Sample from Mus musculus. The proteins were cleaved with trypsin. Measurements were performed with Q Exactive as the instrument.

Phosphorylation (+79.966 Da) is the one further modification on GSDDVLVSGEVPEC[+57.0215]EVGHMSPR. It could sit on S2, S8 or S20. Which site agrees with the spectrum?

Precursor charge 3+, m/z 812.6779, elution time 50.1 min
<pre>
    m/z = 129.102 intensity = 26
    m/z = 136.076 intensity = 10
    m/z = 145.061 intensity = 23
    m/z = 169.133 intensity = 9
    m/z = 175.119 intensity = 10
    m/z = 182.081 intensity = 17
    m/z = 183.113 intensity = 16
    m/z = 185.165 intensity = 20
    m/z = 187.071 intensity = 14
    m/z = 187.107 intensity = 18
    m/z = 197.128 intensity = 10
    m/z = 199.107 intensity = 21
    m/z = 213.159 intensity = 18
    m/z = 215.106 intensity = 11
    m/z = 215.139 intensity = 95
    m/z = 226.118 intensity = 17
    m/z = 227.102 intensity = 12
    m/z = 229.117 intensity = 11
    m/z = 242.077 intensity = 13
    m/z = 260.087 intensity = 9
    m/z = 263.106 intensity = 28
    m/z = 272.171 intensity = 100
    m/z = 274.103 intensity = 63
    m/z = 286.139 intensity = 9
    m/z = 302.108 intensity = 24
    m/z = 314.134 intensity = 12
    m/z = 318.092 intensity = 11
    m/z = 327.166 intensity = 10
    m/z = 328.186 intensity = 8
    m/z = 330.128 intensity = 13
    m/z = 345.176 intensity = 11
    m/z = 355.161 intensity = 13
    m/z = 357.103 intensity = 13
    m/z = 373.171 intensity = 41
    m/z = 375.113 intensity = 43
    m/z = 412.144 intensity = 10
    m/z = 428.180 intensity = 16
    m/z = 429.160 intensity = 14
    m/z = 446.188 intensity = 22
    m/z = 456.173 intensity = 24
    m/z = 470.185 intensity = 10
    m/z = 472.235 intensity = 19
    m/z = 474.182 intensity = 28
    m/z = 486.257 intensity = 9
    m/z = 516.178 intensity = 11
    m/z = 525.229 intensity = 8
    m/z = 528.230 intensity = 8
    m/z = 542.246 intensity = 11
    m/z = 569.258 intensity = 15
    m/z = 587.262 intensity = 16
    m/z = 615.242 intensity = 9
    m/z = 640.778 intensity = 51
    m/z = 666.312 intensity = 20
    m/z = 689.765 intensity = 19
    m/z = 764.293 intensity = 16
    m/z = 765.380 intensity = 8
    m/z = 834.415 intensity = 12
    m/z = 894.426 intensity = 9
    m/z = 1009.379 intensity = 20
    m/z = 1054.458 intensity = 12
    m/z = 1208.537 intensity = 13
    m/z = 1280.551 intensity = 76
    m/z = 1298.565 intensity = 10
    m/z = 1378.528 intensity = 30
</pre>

The modification is located at S20, i.e. GSDDVLVSGEVPEC[+57.0215]EVGHMS[+79.9663]PR. The signal assigned to y11^2+ at 689.765, y6 at 764.293 and y11 at 1378.528 is compatible with S20 and not with S8. Looking at b4 at 375.113, b5 at 474.182 and y11 at 1378.528, the match is with S20, not with S2.

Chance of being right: 99%
Explained peaks:
b2 145.06
int. VP-CO 169.13
y1 175.12
int. VL-CO 185.17
int. GE 187.07
int. VS 187.11
int. VP 197.13
int. PE-CO 199.11
int. VL 213.16
int. PE 227.10
int. EV 229.12
b3-H2O 242.08
b3 260.09
y2 272.17
int. SGE 274.10
int. GEV 286.14
int. SDD 318.09
int. DVL 328.19
int. DDV 330.13
b4-H2O 357.10
int. VSGE 373.17
b4 375.11
a5 446.19
b5-H2O 456.17
y4-H3PO4 472.24
b5 474.18
int. PEC[+57.0215]E 516.18
b6-H2O 569.26
b6 587.26
int. PEC[+57.0215]EV 615.24
y11-H3PO4^2+ 640.78
y6-H3PO4 666.31
y11^2+ 689.77
y6 764.29
y7-H3PO4 765.38
y8-H3PO4 894.43
y9-H3PO4 1054.46
y11-H3PO4 1280.55
y11 1378.53